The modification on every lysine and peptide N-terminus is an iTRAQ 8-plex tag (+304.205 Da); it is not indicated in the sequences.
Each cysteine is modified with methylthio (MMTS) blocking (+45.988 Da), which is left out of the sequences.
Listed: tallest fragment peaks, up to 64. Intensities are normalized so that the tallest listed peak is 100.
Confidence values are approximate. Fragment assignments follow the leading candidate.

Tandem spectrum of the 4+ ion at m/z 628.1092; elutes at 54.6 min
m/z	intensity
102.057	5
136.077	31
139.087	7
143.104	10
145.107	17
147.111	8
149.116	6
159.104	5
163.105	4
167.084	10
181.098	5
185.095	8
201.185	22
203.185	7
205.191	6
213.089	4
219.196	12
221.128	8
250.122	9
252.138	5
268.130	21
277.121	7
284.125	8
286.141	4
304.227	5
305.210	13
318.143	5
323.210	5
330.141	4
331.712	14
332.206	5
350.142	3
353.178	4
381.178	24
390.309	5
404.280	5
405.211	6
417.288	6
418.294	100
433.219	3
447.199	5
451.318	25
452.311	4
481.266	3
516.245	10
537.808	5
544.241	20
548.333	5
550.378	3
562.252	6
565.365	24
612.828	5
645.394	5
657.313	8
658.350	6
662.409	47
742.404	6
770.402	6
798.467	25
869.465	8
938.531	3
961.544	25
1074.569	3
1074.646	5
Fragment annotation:
ion	m/z
y1 +K	451.318
y2 +N	565.365
y3 +P	662.409
y3++	331.712
y5 +FE	938.531
b1 +L	418.294
b5	798.467
b6 +Y	961.544
y2-NH3	548.333
y3-NH3	645.394
a1	390.309
int PST-H2O	268.130
int FE	277.121
int PGE	284.125
int PST	286.141
int PPGE	381.178
int PPGEY	544.241
int PSTFE	562.252
immonium E	102.057
immonium Y	136.077
What it could be:
1. LPPGEYILVPSTFEPNK	strong
Mods: only the fixed ones | Elemental formula: C104[13C]14H185N25[15N]2O32 | Calculated monoisotopic mass: 2508.4089 Da | Error: -0.5 ppm | Intensity explained: 58% | Bond coverage: 7 of 16 | Protein match: Calpain-2 catalytic subunit (CAPN2, P17655) | Residues: 477-493

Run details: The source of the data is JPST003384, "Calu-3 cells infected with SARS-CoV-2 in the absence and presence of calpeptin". Sampled organism(s): Homo sapiens. Conditions of this sample: strain: Calu-3; material: cells. The protease here was trypsin. Measured on TripleTOF 5600.